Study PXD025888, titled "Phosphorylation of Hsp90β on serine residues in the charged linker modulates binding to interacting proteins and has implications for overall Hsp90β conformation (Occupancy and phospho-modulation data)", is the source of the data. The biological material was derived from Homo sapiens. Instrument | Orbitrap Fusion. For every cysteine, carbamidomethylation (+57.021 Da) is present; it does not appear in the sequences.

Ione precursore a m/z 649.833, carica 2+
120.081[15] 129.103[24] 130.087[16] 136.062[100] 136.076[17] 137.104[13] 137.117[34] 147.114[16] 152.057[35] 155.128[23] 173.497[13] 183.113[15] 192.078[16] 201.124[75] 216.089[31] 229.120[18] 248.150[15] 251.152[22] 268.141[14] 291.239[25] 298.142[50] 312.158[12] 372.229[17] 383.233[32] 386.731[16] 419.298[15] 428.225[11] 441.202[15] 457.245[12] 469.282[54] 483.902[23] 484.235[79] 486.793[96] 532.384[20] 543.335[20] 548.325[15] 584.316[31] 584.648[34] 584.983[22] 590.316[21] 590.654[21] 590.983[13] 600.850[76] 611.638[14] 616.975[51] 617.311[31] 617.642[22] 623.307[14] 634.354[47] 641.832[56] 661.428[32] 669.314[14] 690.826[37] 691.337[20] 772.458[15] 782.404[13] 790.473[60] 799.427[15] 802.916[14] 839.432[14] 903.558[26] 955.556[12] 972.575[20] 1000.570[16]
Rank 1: DLS(+79.97)LEEIQK(+8.01)K(+8.01) (very strong)
Theoretical neutral mass: 1297.6501 Da | Measured neutral mass: 1297.651 Da | Order not fixed by the main ion series: D1-L2
Marked peaks: {"137.12": "y_1-H2O", "155.13": "y_1", "201.12": "a_2", "229.12": "b_2", "291.24": "y_2", "298.14": "b_3-H3PO4", "386.73": "y_6-H2O++", "419.30": "y_3", "486.79": "y_8-H3PO4++", "532.38": "y_4", "543.34": "y_9-H3PO4++", "600.85": "precursor-H3PO4++", "661.43": "y_5", "669.31": "b_6-H3PO4", "772.46": "y_6-H2O", "782.40": "b_7-H3PO4", "790.47": "y_6", "903.56": "y_7", "972.58": "y_8-H3PO4"}